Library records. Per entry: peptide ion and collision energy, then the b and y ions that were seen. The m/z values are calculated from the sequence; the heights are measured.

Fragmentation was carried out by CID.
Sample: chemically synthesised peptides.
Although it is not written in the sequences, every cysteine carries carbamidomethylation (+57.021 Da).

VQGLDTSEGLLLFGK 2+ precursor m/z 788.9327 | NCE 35
228.134 / 5 "b2";
285.156 / 11 "b3";
351.203 / 31 "y3";
398.240 / 9 "b4";
464.287 / 29 "y4";
513.267 / 11 "b5";
577.371 / 25 "y5";
614.314 / 4 "b6";
675.369 / 2 "y13(2+)";
690.455 / 4 "y6";
701.346 / 4 "b7";
739.398 / 20 "y14(2+)";
747.476 / 30 "y7";
830.389 / 8 "b8";
876.519 / 19 "y8";
887.411 / 3 "b9";
963.551 / 34 "y9";
1000.495 / 11 "b10";
1064.599 / 37 "y10";
1113.579 / 18 "b11";
1179.626 / 63 "y11";
1226.663 / 22 "b12";
1292.710 / 9 "y12";
1349.731 / 100 "y13";
1373.731 / 17 "b13";
1430.753 / 2 "b14"

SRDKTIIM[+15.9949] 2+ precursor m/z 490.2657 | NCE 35
166.053 / 45 "y1";
244.140 / 12 "b2";
279.137 / 55 "y2";
351.201 / 12 "b6(2+)";
359.167 / 18 "b3";
392.221 / 9 "y3";
407.743 / 58 "b7(2+)";
446.750 / 6 "y7(2+)";
588.310 / 9 "b5";
621.364 / 9 "y5";
701.394 / 73 "b6";
736.391 / 12 "y6";
814.478 / 100 "b7"

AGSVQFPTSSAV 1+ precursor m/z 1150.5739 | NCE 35
561.288 / 100 "y6";
590.293 / 12 "b6";
687.346 / 5 "b7";
708.356 / 52 "y7";
788.394 / 11 "b8";
836.415 / 26 "y8";
875.426 / 20 "b9";
935.483 / 6 "y9";
962.458 / 28 "b10";
1022.515 / 7 "y10";
1033.495 / 53 "b11";
1079.537 / 2 "y11"

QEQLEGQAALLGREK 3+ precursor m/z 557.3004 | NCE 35
258.108 / 3 "b2";
301.685 / 2 "y5(2+)";
358.227 / 3 "y6(2+)";
393.745 / 3 "y7(2+)";
429.264 / 5 "y8(2+)";
489.278 / 14 "y4";
493.293 / 2 "y9(2+)";
521.804 / 100 "y10(2+)";
586.325 / 45 "y11(2+)";
602.362 / 11 "y5";
642.867 / 60 "y12(2+)";
697.873 / 8 "b13(2+)";
706.896 / 17 "y13(2+)";
715.446 / 8 "y6";
762.394 / 6 "b14(2+)";
786.483 / 3 "y7"